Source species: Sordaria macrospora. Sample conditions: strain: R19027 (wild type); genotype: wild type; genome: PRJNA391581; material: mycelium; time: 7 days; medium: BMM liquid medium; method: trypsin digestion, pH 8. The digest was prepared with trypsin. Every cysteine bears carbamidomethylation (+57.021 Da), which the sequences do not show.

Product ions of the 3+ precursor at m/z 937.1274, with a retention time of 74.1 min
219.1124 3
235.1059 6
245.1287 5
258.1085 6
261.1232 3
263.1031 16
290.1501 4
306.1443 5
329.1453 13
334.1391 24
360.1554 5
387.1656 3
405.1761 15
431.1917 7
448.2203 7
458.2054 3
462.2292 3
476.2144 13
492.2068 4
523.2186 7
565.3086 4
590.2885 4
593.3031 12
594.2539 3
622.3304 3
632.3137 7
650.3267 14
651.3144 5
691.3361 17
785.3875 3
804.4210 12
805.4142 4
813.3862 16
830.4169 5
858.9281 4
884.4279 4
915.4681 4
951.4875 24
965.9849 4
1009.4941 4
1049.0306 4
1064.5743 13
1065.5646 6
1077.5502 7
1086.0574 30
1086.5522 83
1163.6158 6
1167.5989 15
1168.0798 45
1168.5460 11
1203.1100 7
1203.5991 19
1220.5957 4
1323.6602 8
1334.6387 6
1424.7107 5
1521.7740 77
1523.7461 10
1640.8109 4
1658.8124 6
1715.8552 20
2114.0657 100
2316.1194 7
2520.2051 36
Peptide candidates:
1. AAFDAYGPSTLGHPTCVLFLTQTGER, probability 0.99
Elemental formula: C125H189N33O39S
Bonds covered: 16 of 25
Organism: Sordaria macrospora
Residues the ladder does not order: A1-F3, P8-L11, C16-V17, T23-R26
Labelled peaks: 2114.0657 is y19, 1521.7740 is y13, 2520.2051 is y23, 1086.0574 is y20(2+), 951.4875 is y8, 334.1391 is int(AFD), 1715.8552 is y15, 691.3361 is y6, 263.1031 is int(FD), 405.1761 is b4, 476.2144 is b5, 1064.5743 is y9, 593.3031 is int(PSTLGH), 804.4210 is y7, 1323.6602 is y11, 1203.1100 is y22(2+), 448.2203 is a5, 2316.1194 is y21-H2O, 1658.8124 is y14, 235.1059 is int(AY), 1424.7107 is y12, 590.2885 is y5, 1049.0306 is y19-NH3(2+), 290.1501 is b3, 1640.8109 is y14-H2O, 462.2292 is y4, 387.1656 is b4-H2O, 458.2054 is b5-H2O, 219.1124 is int(AF)